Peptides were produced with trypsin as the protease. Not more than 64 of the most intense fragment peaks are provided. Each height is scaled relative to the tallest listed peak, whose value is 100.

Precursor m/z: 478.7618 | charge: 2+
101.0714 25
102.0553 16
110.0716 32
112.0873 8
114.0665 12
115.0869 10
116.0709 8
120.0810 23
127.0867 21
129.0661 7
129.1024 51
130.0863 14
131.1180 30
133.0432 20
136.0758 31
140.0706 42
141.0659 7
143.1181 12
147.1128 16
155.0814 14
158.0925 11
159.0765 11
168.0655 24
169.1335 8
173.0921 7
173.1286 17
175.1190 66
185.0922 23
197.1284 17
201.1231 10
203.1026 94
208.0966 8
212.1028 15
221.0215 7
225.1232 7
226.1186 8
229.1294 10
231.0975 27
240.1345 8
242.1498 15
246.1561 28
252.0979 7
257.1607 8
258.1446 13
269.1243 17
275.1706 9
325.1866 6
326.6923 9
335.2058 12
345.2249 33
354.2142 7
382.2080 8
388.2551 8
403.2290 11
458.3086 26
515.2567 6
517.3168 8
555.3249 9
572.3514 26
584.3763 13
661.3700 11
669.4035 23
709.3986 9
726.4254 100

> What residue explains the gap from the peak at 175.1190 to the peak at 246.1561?
The observed gap, 71.0371, agrees with the residue mass of alanine (A), 71.0371.

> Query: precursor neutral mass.
955.509 Da, the result of (m/z minus 1.00728) times 2.

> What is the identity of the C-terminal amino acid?
Arginine (R)

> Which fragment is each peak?
175.1190 is y1, 246.1561 is y2, 345.2249 is y3, 458.3086 is y4, 572.3514 is y5, 669.4035 is y6, 335.2058 is y6(2+), 726.4254 is y7, 231.0975 is b2, 158.0925 is y1-NH3, 229.1294 is y2-NH3, 555.3249 is y5-NH3, 326.6923 is y6-NH3(2+), 709.3986 is y7-NH3, 203.1026 is a2, 127.0867 is GP-CO internal, 155.0814 is GP internal, 212.1028 is PN internal, 269.1243 is GPN internal, 325.1866 is PNL internal, 382.2080 is GPNL internal, 102.0553 is immonium E, 112.0873 is immonium R-NH3

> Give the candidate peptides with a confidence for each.
1) TEGPNLVAR, probability 99%

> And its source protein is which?
Albumin (Alb, P02770), residues 594 to 602.

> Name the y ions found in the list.
y1, y2, y3, y4, y5, y6 and y7.

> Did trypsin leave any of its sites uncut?
No missed sites.

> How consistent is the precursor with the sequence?
Compared with the calculated m/z (478.7616), the error amounts to +0.4 ppm.